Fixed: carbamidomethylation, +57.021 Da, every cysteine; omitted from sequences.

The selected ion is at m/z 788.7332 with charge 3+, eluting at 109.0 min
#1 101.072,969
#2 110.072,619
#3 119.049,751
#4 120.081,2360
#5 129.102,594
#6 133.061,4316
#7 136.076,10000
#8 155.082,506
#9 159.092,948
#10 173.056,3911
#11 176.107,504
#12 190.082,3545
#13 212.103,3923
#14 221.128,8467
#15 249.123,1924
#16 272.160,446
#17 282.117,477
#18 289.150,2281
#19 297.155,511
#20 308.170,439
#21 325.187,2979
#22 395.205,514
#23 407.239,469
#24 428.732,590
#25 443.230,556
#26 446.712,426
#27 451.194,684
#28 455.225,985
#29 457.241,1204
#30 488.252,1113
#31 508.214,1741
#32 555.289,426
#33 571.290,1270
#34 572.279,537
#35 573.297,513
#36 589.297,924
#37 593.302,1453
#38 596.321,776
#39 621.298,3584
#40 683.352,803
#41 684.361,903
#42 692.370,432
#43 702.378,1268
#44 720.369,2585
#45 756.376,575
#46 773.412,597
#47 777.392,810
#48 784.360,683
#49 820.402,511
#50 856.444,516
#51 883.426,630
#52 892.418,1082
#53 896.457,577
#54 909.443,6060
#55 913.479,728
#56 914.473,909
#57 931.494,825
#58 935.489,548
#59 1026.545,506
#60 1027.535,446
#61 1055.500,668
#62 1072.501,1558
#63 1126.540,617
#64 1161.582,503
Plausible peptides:
* TFPNLYTLATGLYPESHGIVGN	probable
Modifications: none; Molecular formula: C109H162N26O33; Calculated monoisotopic mass: 2363.1798 Da; Explained intensity: 77%; Cleavages seen: 10 of 21; Precursor neutral mass: 2363.178 Da; Residues the ladder does not order: T1-F2, P3-L5, Y6-G11, P14-E15, H17-I19
Peak labels:
136.076 → imm. Y
221.128 → a2
909.443 → y9
133.061 → y1
212.103 → internal-PN
173.056 → y2-NH3
621.298 → internal-PESHGI
190.082 → y2
325.187 → internal-PNL
120.081 → imm. F
289.150 → y3
249.123 → b2
508.214 → internal-PESHG
1072.501 → y10
593.302 → y11++
702.378 → internal-PNLYTL
488.252 → internal-PNLY
892.418 → y9-NH3
455.225 → y9++
589.297 → internal-PNLYT
683.352 → y7
596.321 → y6
451.194 → internal-PESH
1055.500 → y10-NH3
110.072 → imm. H
896.457 → y17++
395.205 → internal-SHGI
573.297 → b5
820.402 → b7-NH3
1161.582 → b11-H2O
282.117 → internal-SHG
407.239 → internal-HGIV
272.160 → internal-TGL
308.170 → internal-HGI
446.712 → y9-NH3++
555.289 → b5-H2O

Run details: Taxonomy: Homo sapiens. The sample: material: cerebrospinal fluid; method: label-free nanoLC-MS/MS, Q Exactive DDA Top12. The spectra were recorded with HCD fragmentation.